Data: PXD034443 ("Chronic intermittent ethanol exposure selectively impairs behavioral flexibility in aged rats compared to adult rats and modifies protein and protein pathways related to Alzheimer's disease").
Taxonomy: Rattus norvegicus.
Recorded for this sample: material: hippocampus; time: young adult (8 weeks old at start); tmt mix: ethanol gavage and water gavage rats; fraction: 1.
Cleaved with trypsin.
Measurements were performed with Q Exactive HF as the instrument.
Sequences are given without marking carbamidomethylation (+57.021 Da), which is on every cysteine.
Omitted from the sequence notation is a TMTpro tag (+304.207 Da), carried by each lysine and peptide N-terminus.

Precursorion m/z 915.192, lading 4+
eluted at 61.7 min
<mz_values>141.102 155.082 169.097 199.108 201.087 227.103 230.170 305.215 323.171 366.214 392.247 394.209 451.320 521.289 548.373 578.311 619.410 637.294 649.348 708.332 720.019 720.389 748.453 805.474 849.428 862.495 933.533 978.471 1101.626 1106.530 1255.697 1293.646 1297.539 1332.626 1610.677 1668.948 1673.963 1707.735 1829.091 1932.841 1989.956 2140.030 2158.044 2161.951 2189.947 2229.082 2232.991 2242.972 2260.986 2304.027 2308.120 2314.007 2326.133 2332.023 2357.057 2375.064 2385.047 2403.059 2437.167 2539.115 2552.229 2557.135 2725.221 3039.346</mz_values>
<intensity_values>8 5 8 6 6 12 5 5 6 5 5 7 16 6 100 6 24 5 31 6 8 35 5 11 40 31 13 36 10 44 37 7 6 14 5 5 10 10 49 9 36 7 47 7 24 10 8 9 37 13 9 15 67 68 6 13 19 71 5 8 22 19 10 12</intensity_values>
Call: SEGAAEEQPEPAPAPEQEAAAPGPAAGGEAPK with a calcium ion in place of two protons (+37.947 Da); the site is not settled
Probability correct: 0.90
Other possibilities: none in contention
Protein's organism: Rattus norvegicus
Measured neutral mass: 3656.739 Da
Identified fragments: 451.320: y1; 548.373: y2; 619.410: y3; 748.453: y4; 805.474: y5; 862.495: y6; 933.533: y7; 1101.626: y9; 1255.697: y11; 1989.956: y18; 2158.044: y20; 2229.082: y21; 2326.133: y22; 2552.229: y24; 392.247: b1; 521.289: b2; 578.311: b3; 649.348: b4; 720.389: b5; 849.428: b6; 978.471: b7; 1106.530: b8; 1332.626: b10; 1932.841: b16; 2189.947: b18; 2260.986: b19; 2332.023: b20; 2403.059: b21; 2557.135: b23; 2725.221: b25; 3039.346: b29; 366.214: y4-NH3++; 2140.030: y20-H2O; 2308.120: y22-H2O; 2437.167: y23-H2O; 2242.972: b19-H2O; 2314.007: b20-H2O; 2385.047: b21-H2O; 2539.115: b23-H2O; 2161.951: a18; 2232.991: a19; 2304.027: a20; 2375.064: a21; 141.102: int. PA-CO; 155.082: int. PG; 169.097: int. PA; 199.108: int. PE-CO; 201.087: int. AE; 227.103: int. PE; 323.171: int. APGP; 394.209: int. PGPAA; 305.215: intact tag